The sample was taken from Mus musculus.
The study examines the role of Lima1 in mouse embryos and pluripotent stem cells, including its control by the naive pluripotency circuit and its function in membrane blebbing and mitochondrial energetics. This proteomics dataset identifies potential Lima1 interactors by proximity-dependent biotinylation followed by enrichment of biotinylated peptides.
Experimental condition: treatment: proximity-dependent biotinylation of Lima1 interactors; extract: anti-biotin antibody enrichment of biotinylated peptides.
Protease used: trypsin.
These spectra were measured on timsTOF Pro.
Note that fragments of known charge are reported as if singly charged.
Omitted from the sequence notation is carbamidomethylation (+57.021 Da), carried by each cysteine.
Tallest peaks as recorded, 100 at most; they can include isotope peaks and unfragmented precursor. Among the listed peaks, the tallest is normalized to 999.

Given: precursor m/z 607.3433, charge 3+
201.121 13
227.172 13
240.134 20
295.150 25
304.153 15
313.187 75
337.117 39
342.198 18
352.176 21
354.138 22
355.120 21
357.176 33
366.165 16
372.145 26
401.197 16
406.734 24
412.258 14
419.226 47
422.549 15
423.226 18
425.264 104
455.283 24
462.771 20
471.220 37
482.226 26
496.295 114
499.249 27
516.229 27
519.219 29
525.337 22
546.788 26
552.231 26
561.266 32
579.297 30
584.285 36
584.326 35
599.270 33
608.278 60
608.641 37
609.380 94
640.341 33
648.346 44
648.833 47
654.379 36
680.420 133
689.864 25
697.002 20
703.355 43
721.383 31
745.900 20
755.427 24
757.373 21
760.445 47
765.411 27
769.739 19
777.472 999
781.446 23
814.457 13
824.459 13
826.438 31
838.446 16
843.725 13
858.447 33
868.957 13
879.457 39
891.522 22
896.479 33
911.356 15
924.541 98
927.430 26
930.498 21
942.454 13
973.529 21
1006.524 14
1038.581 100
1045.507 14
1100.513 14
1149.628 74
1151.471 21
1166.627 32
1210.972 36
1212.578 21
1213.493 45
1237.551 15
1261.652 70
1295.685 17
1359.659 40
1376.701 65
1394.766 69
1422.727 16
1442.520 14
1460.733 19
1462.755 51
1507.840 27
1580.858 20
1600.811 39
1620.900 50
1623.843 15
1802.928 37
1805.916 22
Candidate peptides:
1. AQLLVEQNFPAIAIHR: 0.99
PTMs: none
Mass error: -1.3 ppm
Cleavages seen: 12 of 15
Neutral mass: 1819.008 Da
Order taken from the database: A1-Q2, I14-R16
Fragment annotation:
  425.264 y3
  496.295 y4
  609.380 y5
  680.420 y6
  777.472 y7
  924.541 y8
  462.771 y8^2
  1038.581 y9
  1166.627 y10
  1295.685 y11
  648.346 y11^2
  1394.766 y12
  1507.840 y13
  1620.900 y14
  313.187 b3
  525.337 b5
  654.379 b6
  896.479 b8
  295.150 y2-NH3
  760.445 y7-NH3
  1149.628 y10-NH3
  745.900 y13-NH3^2
  765.411 b7-NH3
  879.457 b8-NH3
  814.457 b15-H2O^2
  357.176 internal VEQ
  455.283 internal LLVE
  471.220 internal VEQN
  519.219 internal EQNF